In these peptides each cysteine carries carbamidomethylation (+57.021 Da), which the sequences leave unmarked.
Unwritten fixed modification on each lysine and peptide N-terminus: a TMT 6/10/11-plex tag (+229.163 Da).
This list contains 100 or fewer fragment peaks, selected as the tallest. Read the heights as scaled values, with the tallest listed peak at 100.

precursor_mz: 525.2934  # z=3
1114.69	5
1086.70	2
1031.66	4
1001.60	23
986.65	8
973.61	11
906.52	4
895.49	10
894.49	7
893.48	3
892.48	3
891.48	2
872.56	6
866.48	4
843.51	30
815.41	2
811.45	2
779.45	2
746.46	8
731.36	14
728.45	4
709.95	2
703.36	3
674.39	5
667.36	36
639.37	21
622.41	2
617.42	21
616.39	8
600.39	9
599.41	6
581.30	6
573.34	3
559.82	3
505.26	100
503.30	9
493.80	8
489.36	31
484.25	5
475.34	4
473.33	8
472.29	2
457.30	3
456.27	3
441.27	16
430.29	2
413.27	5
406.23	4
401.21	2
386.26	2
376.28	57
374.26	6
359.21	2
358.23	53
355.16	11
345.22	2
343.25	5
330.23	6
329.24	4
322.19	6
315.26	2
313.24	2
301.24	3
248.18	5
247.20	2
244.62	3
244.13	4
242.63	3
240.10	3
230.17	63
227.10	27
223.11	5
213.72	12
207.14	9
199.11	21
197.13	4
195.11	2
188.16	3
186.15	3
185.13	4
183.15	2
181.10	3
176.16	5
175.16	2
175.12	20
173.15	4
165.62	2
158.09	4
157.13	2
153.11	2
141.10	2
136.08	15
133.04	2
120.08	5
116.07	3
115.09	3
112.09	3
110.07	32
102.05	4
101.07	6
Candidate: QM[Oxidation]PEPEQLK (confidence 0.99)
Mods: oxidation on M2
Theoretical neutral mass: 1572.8587 Da
Precursor mass error: -0.2 ppm
Intensity explained: 51%
Organism: Homo sapiens
Neutral mass: 1572.858 Da
Order not shown by the fragments: P3-E4
Peak identities:
101.07	immonium Q
102.05	immonium E
230.17	cleaved tag
330.23	a1
355.16	int(PEQ)
358.23	b1
376.28	y1
441.27	b2-CH4SO
489.36	y2
505.26	b2
599.41	y3-H2O
600.39	y3-NH3
617.42	y3
667.36	b4-CH4SO
703.36	a4
728.45	y4-H2O
731.36	b4
746.46	y4
843.51	y5

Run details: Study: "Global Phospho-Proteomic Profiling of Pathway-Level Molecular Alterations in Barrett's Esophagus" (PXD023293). This one is from Homo sapiens. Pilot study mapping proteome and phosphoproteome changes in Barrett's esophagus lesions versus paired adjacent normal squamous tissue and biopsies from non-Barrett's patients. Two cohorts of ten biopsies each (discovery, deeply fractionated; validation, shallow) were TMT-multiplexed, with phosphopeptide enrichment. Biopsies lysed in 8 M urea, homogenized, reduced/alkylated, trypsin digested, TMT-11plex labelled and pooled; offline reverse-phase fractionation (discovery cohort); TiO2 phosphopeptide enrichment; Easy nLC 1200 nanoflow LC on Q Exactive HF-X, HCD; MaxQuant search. Conditions of this sample: material: esophageal biopsy; multiplexed: Barrett's esophagus, paired adjacent normal and non-Barrett's control biopsies. The enzyme used for digestion was trypsin. Instrument of acquisition: Q Exactive HF-X. Fragment peaks have been charge-reduced to 1+ wherever their charge could be determined.